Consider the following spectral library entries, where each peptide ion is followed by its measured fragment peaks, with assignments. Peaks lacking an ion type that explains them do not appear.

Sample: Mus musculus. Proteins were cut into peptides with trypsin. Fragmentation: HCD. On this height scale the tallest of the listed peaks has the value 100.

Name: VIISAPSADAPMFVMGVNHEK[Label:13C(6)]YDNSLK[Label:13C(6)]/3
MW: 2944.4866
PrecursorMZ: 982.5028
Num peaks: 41
153.133 5 y1
167.081 8 int. PS-H2O
169.097 5 int. AP
183.113 15 int. IS-H2O
185.092 9 int. PS
185.165 77 a2
199.180 7 int. II-CO
201.123 7 int. IS
213.159 100 b2
227.175 5 int. II
229.100 5 int. PM
238.118 9 int. SAP-H2O
254.149 22 int. ISA-H2O
256.129 7 int. SAP
272.160 5 int. ISA
326.244 14 b3
371.156 24 int. PSAD
376.168 6 int. PMF
395.265 16 b4-H2O
413.275 8 b4
442.192 17 int. PSADA
466.302 12 b5-H2O
467.291 18 y4
475.236 6 int. PMFV
484.311 6 b5
582.317 6 y5
745.377 7 y6
879.492 7 y7
1008.538 5 y8
1011.003 33 y17^2+
1046.521 24 y18^2+
1139.552 5 y20^2+
1183.070 7 y21^2+
1223.088 9 y22-NH3^2+
1231.595 45 y22^2+
1259.638 9 y10
1310.627 6 y24^2+
1415.728 10 y12
1546.763 12 y13
1645.836 6 y14
2020.994 5 y17
Conf.: 99%

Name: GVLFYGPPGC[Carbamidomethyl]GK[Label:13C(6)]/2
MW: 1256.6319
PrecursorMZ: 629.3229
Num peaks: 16
120.081 37 imm F
129.102 29 a2
135.122 9 y1-H2O
136.076 16 imm Y
153.133 7 y1
157.097 25 b2
270.181 58 b3
311.159 7 y6^2+
368.160 7 int. FYG
370.185 8 y3
469.186 8 int. PPGC[Carbamidomethyl]G
524.258 26 y5
621.312 78 y6
678.333 100 y7
841.396 54 y8
988.466 19 y9
Conf.: 99%

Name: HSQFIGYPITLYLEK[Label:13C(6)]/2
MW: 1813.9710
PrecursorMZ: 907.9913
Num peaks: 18
101.071 15 imm Q
110.072 100 imm H
120.081 20 imm F
135.122 23 y1-H2O
136.076 58 imm Y
136.106 18 y1-NH3
153.133 37 y1
225.098 75 b2
264.165 19 y2-H2O
282.175 21 y2
395.259 22 y3
500.224 30 b4
558.322 33 y4
613.308 26 b5
772.455 19 y6
833.392 49 b7
982.591 41 y8
1202.677 30 y10
Conf.: 99%